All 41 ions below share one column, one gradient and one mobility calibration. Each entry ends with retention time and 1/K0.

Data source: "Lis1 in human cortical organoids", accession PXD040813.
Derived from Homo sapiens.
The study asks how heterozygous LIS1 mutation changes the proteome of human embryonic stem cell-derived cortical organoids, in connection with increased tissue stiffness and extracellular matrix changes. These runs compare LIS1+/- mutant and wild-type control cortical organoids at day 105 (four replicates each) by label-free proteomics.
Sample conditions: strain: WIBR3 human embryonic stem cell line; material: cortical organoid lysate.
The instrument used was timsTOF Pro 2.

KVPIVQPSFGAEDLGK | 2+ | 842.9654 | 48.4 min | 1.043
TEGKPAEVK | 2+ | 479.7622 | 1.4 min | 0.806
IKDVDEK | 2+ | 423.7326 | 0.4 min | 0.742
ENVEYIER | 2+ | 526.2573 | 20.8 min | 0.827
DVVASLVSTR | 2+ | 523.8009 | 45.3 min | 0.822
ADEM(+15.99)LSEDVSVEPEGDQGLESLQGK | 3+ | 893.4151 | 55.9 min | 0.932
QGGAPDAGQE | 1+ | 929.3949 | 7.4 min | 1.259
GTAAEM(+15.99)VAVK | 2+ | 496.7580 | 11.2 min | 0.781
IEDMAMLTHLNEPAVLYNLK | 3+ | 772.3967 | 73.7 min | 0.868
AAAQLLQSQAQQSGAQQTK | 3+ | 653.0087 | 25.3 min | 0.876
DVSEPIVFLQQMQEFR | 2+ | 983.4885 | 88.8 min | 1.087
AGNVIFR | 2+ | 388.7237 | 20.8 min | 0.707
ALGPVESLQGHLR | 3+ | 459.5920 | 40.1 min | 0.775
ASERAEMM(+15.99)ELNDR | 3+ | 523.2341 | 16.5 min | 0.765
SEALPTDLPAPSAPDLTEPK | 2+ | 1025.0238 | 59.9 min | 1.140
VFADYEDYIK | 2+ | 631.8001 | 53.3 min | 0.916
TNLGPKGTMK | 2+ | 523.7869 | 7.4 min | 0.830
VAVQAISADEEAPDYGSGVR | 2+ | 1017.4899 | 45.2 min | 1.109
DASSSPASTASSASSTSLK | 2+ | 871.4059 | 23.1 min | 1.053
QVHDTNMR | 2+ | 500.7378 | 0.1 min | 0.807
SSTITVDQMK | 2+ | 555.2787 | 22.9 min | 0.845
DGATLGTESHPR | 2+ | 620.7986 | 8.8 min | 0.912
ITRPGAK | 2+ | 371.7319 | 2.1 min | 0.710
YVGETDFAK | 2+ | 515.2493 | 23.7 min | 0.834
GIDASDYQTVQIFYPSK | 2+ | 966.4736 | 61.8 min | 1.074
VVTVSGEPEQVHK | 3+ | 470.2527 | 16.0 min | 0.749
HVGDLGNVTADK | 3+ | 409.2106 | 17.4 min | 0.725
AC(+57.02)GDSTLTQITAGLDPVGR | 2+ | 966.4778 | 64.4 min | 1.110
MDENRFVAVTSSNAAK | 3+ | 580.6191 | 29.8 min | 0.855
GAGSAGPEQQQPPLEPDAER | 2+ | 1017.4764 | 30.0 min | 1.084
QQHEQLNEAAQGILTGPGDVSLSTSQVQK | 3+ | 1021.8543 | 55.7 min | 1.001
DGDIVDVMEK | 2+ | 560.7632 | 45.1 min | 0.831
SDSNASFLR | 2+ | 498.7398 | 20.7 min | 0.807
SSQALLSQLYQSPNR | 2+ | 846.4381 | 51.0 min | 1.041
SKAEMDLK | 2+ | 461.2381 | 6.6 min | 0.770
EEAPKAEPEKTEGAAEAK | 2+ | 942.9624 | 8.4 min | 1.028
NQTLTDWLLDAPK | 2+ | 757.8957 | 70.2 min | 1.002
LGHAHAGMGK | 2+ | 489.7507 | 0.7 min | 0.796
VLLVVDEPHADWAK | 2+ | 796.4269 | 52.3 min | 1.056
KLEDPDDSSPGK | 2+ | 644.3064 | 8.2 min | 0.901
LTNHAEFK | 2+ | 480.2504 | 6.7 min | 0.815